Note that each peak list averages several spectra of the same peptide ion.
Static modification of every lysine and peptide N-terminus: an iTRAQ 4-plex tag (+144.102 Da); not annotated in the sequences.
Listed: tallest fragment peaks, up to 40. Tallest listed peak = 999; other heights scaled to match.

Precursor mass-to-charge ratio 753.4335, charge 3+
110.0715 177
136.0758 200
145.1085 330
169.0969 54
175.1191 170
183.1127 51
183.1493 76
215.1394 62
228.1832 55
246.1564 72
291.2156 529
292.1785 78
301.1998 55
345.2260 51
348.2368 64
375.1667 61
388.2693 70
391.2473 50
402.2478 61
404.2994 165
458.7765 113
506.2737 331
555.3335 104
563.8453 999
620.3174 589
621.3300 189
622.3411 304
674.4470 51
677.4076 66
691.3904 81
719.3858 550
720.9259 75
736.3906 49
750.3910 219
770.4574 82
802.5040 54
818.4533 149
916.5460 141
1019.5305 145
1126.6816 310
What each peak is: 175.1191 y1 | 674.4470 y4 | 802.5040 y5 | 916.5460 y6 | 458.7765 y6++ | 1126.6816 y8 | 563.8453 y8++ | 677.4076 y11++ | 720.9259 y12++ | 770.4574 y13++ | 292.1785 b1 | 391.2473 b2 | 506.2737 b3 | 620.3174 b4 | 719.3858 b5 | 818.4533 b6 | 1019.5305 b9 | 555.3335 y8-NH3++ | 691.3904 a5 | 145.1085 intact tag | 621.3300 b4 13C
Candidate peptides: {"FVDNVVSGGIPINQNIKR": 0.99}
Modifications: only the fixed ones
Theoretical neutral mass: 2257.2786 Da
Intensity explained: 66%
Bond coverage: 13 of 17

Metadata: Sampled organism(s): Plasmodium falciparum. Spectra were acquired by HCD fragmentation.